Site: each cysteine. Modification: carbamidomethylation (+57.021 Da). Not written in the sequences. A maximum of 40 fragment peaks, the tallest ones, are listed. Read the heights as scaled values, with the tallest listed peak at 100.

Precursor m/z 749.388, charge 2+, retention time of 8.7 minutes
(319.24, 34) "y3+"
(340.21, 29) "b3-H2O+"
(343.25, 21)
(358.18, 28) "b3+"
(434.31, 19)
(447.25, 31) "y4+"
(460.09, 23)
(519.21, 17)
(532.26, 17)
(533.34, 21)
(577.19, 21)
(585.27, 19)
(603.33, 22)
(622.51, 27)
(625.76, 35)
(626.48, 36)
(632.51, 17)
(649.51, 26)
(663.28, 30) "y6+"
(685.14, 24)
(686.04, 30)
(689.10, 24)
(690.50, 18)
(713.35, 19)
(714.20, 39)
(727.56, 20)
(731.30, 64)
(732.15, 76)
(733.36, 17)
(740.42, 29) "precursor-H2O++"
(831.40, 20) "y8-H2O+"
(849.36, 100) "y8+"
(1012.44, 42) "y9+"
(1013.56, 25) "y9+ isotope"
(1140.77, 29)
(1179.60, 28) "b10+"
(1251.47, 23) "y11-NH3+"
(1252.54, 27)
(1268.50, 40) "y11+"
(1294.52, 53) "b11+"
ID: TKQQYVSSEKDGK
Estimated confidence: very strong
Runners-up: none found
PTMs: none
Molecular formula: C63H104N18O24
Share of listed intensity explained: 42%
Backbone bonds with an ion: 8 of 12
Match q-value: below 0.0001
Protein: DNA topoisomerase 1 (topA, P06612)
Residues: 835-847
Residues whose order the peaks leave open: T1-K2, V6-S7, S8-E9, G12-K13

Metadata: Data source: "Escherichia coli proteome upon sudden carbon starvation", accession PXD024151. The material is from Escherichia coli. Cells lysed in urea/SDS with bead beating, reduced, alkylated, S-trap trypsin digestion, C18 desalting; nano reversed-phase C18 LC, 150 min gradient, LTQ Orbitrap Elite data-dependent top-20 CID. Recorded for this sample: material: cells. Peptides were produced with trypsin as the protease. The instrument in this experiment was LTQ Orbitrap Elite; ions were fragmented by CID. Fragments were measured at unit resolution, so match them within 0.5 m/z.